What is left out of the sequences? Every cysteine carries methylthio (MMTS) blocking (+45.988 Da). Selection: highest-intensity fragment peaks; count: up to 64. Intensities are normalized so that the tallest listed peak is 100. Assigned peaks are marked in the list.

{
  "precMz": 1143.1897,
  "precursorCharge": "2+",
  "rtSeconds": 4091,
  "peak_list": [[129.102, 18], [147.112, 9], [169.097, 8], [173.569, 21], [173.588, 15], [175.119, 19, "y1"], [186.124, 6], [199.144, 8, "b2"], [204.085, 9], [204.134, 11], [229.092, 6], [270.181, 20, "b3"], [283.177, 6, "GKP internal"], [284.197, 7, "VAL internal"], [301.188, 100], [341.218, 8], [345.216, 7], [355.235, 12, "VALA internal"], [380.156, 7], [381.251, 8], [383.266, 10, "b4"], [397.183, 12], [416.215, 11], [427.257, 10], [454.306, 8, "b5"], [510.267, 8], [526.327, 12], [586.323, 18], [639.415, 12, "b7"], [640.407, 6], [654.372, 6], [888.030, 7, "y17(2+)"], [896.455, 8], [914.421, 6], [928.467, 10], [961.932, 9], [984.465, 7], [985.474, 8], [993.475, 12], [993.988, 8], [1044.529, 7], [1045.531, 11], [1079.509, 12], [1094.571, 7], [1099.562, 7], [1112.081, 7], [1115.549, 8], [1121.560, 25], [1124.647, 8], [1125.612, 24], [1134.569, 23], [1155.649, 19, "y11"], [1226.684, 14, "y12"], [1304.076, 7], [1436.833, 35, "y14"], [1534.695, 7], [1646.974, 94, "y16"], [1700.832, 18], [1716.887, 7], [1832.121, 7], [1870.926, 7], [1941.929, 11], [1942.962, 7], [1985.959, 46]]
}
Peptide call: VVALAGKPLPIAPSLAAAQQLTR
Probability: 90%
Could also be: n/a
Modifications: none
Elemental formula: C104H181N29O28
Calculated monoisotopic mass: 2284.3631 Da
Mass error: +0.8 ppm
Bond coverage: 10 of 22
Taxon: Mus musculus
Measured neutral mass: 2284.365 Da
Stretches of unproven order: P8-L9, P10-I11, P13-T22

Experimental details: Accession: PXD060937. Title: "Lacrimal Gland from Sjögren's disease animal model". Sample from Mus musculus. Sample conditions: material: lacrimal gland; strain: BALB/c; health: healthy control; time: 38 weeks of age; extract: urea lysate, S-Trap tryptic digest. Digestion was done with trypsin. Mass spectrometer: Orbitrap Fusion ETD. Fragmentation method: HCD.